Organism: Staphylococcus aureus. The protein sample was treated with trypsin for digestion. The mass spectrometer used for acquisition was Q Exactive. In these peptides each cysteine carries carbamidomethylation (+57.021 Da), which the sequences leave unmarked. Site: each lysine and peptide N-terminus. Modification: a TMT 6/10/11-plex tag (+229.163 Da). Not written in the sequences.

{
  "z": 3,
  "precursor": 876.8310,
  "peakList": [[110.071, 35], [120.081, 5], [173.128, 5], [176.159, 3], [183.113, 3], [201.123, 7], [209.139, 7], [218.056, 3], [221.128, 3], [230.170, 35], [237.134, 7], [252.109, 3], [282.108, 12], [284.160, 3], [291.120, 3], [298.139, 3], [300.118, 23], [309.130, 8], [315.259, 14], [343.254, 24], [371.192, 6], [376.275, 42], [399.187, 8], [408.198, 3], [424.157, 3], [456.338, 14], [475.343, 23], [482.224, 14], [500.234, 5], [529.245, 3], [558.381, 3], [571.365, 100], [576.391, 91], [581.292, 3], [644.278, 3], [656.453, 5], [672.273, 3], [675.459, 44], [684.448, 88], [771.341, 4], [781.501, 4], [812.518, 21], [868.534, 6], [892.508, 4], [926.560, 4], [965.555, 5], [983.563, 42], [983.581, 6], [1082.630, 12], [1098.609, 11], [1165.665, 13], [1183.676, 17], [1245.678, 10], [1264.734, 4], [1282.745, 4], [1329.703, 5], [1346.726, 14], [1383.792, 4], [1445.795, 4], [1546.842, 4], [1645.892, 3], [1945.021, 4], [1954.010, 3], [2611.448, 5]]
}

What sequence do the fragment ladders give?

Given a precursor m/z of 876.8310 and a charge of 3+, the neutral mass equals 2627.471 Da.

y ladder as read from the C-terminus, with water plus a proton (19.018) as the base:
y1 376.275: +357.257 = K(+229.16)
y2 475.343: +99.068 = V
y3 576.391: +101.048 = T
y4 675.459: +99.068 = V
y5 812.518: +137.059 = H
y6 926.560: +114.042 = N
y7 983.581: +57.021 = G
y8 1098.609: +115.028 = D
y9 1245.678: +147.069 = F
y10 1346.726: +101.048 = T
y11 1445.795: +99.069 = V
y12 1546.842: +101.047 = T
y? 1945.021: +398.179 = a gap, left open
How far from the last y ion to MH+? 683.46 = a gap consistent with K(+229.16) + P, after taking off the terminal +229.16

Stepping through the b ions from the N-terminus, beginning from a proton (1.007):
b1 343.254: +342.247 = L/I with the terminal +229.16
b2 456.338: +113.084 = L/I
b3 571.365: +115.027 = D
b4 684.448: +113.083 = L/I
b5 781.501: +97.053 = P
b6 868.534: +87.033 = S
b7 983.563: +115.029 = D
b8 1082.630: +99.067 = V
b9 1183.676: +101.046 = T
b10 1282.745: +99.069 = V
b11 1383.792: +101.047 = T
b13 1645.892: +262.100 = a gap consistent with D + F, or M + M
b? 1954.010: +308.118 = a gap, left open

Record: peptide IIDIPSDVTVTFDGNHVTVK, matched; mass 2627.458 Da, calculated. The mass differences alone cannot distinguish L from I.

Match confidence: very high
Fragment ions: 571.365 b3, 576.391 y3, 684.448 b4, 675.459 y4, 376.275 y1, 983.563 b7, 110.071 imm H, 230.170 intact tag, 343.254 b1, 475.343 y2, 300.118 internal PSD, 812.518 y5, 1183.676 b9, 315.259 a1, 1346.726 y10, 456.338 b2, 1165.665 b9-18, 282.108 internal PSD-18, 1082.630 b8, 1098.609 y8, 1245.678 y9, 399.187 internal PSDV, 309.130 internal GNH, 201.123 internal VT, 209.139 internal HV-28, 237.134 internal HV, 868.534 b6, 983.581 y7, 656.453 a4, 120.081 imm F, 500.234 internal PSDVT, 1329.703 y10-17, 173.128 internal VT-28, 965.555 b7-18, 1264.734 b10-18, 1546.842 y12, 1282.745 b10, 926.560 y6, 781.501 b5, 1445.795 y11, 1945.021 y16, 1383.792 b11, 408.198 internal GNHV, 252.109 internal NH, 1645.892 b13, 183.113 internal VT-18, 424.157 internal DGNH, 1954.010 b16, 558.381 y3-18